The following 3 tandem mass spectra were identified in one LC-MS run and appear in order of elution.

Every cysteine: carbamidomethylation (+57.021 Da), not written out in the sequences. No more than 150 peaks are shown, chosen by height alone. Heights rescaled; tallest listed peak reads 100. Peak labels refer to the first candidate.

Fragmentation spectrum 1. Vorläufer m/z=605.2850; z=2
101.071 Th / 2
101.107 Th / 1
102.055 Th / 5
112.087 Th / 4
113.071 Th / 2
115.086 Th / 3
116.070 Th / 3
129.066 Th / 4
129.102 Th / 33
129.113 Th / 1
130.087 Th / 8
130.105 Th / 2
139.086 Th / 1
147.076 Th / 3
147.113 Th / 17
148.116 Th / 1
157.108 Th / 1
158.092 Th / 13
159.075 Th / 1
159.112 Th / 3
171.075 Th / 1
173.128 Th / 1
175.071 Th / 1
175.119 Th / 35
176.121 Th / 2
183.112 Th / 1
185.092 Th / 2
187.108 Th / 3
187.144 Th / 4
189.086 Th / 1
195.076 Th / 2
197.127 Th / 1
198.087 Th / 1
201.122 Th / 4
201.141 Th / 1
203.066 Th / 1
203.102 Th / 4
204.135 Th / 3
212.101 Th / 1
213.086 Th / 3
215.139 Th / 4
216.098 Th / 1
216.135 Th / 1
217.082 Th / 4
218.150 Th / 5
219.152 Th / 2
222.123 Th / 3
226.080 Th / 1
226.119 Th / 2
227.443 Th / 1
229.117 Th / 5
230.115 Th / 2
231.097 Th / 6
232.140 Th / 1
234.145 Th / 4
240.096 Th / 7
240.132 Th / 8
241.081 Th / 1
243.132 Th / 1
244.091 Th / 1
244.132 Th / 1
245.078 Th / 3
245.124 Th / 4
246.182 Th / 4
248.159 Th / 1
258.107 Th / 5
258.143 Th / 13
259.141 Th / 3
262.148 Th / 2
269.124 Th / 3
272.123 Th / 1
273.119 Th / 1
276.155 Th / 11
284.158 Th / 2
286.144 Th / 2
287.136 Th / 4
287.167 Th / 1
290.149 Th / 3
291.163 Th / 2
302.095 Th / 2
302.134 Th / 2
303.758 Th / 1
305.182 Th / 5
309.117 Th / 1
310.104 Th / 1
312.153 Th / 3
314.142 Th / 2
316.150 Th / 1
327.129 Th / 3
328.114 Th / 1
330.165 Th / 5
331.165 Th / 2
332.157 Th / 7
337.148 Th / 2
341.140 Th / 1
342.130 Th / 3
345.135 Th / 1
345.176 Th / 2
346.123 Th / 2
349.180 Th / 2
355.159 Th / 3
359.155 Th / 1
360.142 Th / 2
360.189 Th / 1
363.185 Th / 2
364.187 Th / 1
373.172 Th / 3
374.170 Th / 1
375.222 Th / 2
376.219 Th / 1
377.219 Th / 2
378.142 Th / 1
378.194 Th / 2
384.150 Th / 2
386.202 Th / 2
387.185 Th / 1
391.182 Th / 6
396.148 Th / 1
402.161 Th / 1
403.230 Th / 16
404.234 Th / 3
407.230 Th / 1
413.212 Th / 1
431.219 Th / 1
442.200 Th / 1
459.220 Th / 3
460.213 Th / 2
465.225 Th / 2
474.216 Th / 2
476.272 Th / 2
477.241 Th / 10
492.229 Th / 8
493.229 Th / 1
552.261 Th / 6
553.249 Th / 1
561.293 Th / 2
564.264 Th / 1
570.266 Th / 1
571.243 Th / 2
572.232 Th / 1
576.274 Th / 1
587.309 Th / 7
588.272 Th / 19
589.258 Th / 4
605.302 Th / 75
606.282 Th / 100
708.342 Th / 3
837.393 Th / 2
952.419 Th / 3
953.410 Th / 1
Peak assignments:
K immonium: 101.107
a1: 102.055
y1-H2O: 129.102
y1-NH3: 130.087
y1-H2O+i: 130.105
y1: 147.113
y1+i: 148.116
y2-H2O: 216.135
y2: 234.145
b2-H2O: 240.132
b2: 258.143
y3: 291.163
a3: 345.176
b3-H2O: 355.159
y4-H2O: 360.189
b3: 373.172
y4: 378.194
b9^2: 460.213
y5: 465.225
y6: 552.261
y8: 708.342
y9: 837.393
y10: 952.419
Matches:
  EKDEGVSSSGSK, probability 99%

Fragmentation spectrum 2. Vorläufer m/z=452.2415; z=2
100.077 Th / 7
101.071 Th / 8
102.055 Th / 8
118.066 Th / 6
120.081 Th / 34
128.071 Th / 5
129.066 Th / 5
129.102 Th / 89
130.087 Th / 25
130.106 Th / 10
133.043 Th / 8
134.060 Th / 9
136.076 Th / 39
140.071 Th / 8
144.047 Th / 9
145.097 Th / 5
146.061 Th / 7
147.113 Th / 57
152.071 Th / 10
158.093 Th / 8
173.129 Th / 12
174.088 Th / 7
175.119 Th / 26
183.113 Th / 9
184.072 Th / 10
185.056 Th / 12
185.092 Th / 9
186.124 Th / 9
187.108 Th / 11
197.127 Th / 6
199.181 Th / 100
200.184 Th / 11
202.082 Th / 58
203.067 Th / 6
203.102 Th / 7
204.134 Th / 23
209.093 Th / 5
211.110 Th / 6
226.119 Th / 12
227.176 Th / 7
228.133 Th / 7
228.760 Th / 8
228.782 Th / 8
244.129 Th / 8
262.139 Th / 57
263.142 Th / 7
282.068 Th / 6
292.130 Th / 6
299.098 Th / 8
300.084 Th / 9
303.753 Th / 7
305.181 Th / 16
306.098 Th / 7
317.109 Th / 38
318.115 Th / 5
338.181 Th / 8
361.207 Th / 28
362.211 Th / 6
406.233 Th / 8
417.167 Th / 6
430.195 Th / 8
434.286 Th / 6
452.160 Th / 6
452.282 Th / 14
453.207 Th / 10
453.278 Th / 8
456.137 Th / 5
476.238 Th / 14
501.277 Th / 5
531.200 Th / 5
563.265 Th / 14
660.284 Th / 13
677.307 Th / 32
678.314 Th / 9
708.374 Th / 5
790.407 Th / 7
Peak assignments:
y1-H2O: 129.102
y1-NH3: 130.087
y1-H2O+i: 130.106
y1: 147.113
a2: 199.181
a2+i: 200.184
b2: 227.176
y2-H2O: 244.129
y2: 262.139
y2+i: 263.142
int(NSD-H2O): 299.098
int(NSD): 317.109
int(NSD)+i: 318.115
y3: 361.207
y3+i: 362.211
int(INSD): 430.195
y4: 476.238
y5: 563.265
y6-NH3: 660.284
y6: 677.307
y6+i: 678.314
y7: 790.407
Matches:
  LINSDVDK, probability 99%

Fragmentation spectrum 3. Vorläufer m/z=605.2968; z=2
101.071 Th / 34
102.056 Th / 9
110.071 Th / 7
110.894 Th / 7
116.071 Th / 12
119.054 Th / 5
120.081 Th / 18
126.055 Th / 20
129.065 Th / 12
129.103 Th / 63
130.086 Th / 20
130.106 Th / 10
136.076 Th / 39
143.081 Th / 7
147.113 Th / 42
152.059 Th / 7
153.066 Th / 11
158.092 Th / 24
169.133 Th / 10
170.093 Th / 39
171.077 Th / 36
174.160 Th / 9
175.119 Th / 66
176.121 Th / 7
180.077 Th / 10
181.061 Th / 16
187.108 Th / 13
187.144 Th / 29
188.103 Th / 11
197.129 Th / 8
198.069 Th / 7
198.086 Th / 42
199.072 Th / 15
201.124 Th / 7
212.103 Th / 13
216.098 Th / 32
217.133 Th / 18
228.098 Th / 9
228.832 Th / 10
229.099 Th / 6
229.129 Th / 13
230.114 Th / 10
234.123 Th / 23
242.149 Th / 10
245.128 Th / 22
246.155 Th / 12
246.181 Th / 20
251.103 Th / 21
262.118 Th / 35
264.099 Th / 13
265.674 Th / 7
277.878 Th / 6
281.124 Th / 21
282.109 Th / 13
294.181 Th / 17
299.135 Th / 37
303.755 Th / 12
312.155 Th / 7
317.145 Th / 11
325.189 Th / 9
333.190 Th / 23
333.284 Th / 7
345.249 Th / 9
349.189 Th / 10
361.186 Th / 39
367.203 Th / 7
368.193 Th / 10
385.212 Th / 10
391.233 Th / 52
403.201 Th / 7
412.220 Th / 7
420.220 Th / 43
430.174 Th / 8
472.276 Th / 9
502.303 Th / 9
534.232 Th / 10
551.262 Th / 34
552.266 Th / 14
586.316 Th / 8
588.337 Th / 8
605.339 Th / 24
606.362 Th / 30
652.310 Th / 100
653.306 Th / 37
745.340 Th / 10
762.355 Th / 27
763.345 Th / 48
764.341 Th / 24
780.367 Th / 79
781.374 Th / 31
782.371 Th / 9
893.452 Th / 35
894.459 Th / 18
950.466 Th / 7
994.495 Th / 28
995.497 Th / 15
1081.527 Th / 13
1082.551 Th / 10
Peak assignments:
a1: 101.071
y1-NH3: 158.092
y1: 175.119
y1+i: 176.121
a2: 188.103
b2-H2O: 198.086
b2-NH3: 199.072
int(QT-H2O): 212.103
b2: 216.098
y2-NH3: 229.129
int(QT): 230.114
int(LQ): 242.149
y2: 246.155
b3-H2O: 299.135
b3: 317.145
y3: 333.190
b4-H2O: 412.220
y4: 420.220
y5-NH3: 534.232
y5: 551.262
y5+i: 552.266
y6: 652.310
y7-H2O: 762.355
y7-NH3: 763.345
y7-NH3+i: 764.341
y7: 780.367
y7+i: 781.374
y7+2i: 782.371
y8: 893.452
y8+i: 894.459
y9: 994.495
y9+i: 995.497
y10: 1081.527
Matches:
  QSTLQTMSSAR, probability 99%

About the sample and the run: The sample was obtained from Drosophila melanogaster. The study asks how Drosophila Neuroligin 2 (DNlg2) controls F-actin assembly at the neuromuscular junction. Mass spectrometry was used to find DNlg2-interacting proteins. One experiment used GFP-Trap pull-down of EGFP-tagged DNlg2 against a GFP-only control. The other used GST pull-downs of the extracellular and intracellular DNlg2 fragments incubated with adult fly head lysate. The sample: extract: affinity pull-down. Digestion was done with trypsin. Spectra were recorded on Q Exactive using HCD fragmentation.